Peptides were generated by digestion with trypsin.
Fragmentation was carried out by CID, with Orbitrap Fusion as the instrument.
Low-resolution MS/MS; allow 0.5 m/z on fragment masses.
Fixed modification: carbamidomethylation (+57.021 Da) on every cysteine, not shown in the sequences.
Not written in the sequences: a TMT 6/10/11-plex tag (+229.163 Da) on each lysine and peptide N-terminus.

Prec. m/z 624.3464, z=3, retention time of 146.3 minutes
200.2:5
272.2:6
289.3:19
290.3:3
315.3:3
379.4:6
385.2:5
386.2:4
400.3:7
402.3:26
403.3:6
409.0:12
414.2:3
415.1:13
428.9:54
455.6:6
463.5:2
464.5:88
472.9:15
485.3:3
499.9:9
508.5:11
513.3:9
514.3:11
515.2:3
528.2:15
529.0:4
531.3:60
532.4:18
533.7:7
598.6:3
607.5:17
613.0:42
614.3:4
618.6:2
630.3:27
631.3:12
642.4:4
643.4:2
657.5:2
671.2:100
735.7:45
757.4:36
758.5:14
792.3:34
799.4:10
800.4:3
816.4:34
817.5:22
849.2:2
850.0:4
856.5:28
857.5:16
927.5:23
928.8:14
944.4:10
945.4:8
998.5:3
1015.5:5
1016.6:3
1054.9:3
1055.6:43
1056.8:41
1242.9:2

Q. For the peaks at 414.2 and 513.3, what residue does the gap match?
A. The gap amounts to 99.1; the matching residue is valine (V) at residue mass 99.1.

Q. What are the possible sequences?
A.
1. LAVEDVAQWVELNR	0.99

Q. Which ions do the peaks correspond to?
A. 272.2 [y2-NH3], 289.3 [y2], 315.3 [a1], 385.2 [y3-NH3], 402.3 [y3], 403.3 [y3 13C], 409.0 [y6++], 414.2 [b2], 428.9 [b6++], 464.5 [b7++], 472.9 [y7++], 508.5 [y8++], 513.3 [b3], 514.3 [y4-NH3], 515.2 [y4-NH3 13C], 528.2 [b8++], 531.3 [y4], 532.4 [y4 13C], 630.3 [y5], 631.3 [y5 13C], 642.4 [b4], 671.2 [b10++], 735.7 [b11++], 757.4 [b5], 758.5 [b5 13C], 792.3 [b12++], 799.4 [y6-NH3], 800.4 [y6-NH3 13C], 816.4 [y6], 817.5 [y6 13C], 849.2 [b13++], 856.5 [b6], 857.5 [b6 13C], 927.5 [b7], 944.4 [y7], 945.4 [y7 13C], 998.5 [y8-NH3], 1015.5 [y8], 1016.6 [y8 13C], 1055.6 [b8]

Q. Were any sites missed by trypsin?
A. Missed sites: 0.

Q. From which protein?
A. protein disulfide-isomerase (PAPYR_2003, A0ABQ8UVN5), residues 214 to 227.

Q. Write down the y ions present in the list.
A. y2, y3, y4, y5, y6, y7 and y8.